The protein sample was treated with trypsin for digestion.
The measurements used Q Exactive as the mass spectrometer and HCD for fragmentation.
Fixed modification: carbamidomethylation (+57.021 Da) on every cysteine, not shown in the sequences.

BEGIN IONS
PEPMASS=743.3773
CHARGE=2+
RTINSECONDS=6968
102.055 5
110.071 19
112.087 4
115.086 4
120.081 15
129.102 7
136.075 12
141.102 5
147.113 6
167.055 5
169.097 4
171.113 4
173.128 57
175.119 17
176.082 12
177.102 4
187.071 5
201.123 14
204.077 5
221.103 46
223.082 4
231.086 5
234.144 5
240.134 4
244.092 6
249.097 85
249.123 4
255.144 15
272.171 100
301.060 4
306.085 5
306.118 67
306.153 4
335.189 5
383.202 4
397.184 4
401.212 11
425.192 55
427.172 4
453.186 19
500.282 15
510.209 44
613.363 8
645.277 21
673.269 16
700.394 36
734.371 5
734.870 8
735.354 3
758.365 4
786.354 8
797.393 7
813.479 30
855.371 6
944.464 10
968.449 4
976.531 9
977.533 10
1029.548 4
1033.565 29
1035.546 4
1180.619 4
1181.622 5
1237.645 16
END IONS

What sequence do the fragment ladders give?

From precursor m/z 743.3773 and charge 2+, the neutral mass comes to 1484.740 Da.

Series: y; read from: C-terminus; start: water plus a proton (19.018):
y1 175.119: +156.101 = R
y2 272.171: +97.052 = P
y3 401.212: +129.041 = E
y4 500.282: +99.070 = V
y5 613.363: +113.081 = L/I
y6 700.394: +87.031 = S
y 1033.565: +333.171 = an unread stretch
y 1180.619: +147.054 = F
y 1237.645: +57.026 = G
Gap between the last y ion and the whole peptide (MH+): 248.10 = a gap that may be F + T, or M(+15.99) + T (this step gives no order)

Reading the b ions from the N-terminus, with a proton (1.007) as the start:
b2 249.097: +248.090 = a gap that may be M(+15.99) + T (this step gives no order)
b3 306.118: +57.021 = G
b4 453.186: +147.068 = F
b 786.354: +333.168 = an unread stretch

That gives [248.090]GF[333.168]SLVEPR; these steps do not settle the rest. L is written for L/I.

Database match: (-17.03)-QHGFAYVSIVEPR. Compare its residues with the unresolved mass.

(-17.03)-QH accounts for the 248.090 gap (calc. 248.091).
AYV accounts for the 333.168 gap (calc. 333.169).
Its calculated mass is 1484.741 Da, and the precursor gives 1484.740.

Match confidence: 0.99
Ions assigned: 175.119: y1, 272.171: y2, 401.212: y3, 500.282: y4, 613.363: y5, 700.394: y6, 1033.565: y9, 1180.619: y10, 1237.645: y11, 249.097: b2, 306.118: b3, 453.186: b4, 786.354: b7, 255.144: y2-NH3, 383.202: y3-H2O, 231.086: b2-H2O, 855.371: b8-H2O, 968.449: b9-H2O, 221.103: a2, 425.192: a4, 758.365: a7, 734.371: p-H2O++, 734.870: p-NH3++, 173.128: internal SI-CO, 201.123: internal SI, 102.055: E immonium, 110.071: H immonium, 112.087: R-NH3 immonium, 120.081: F immonium, 136.075: Y immonium, 1181.622: y10 13C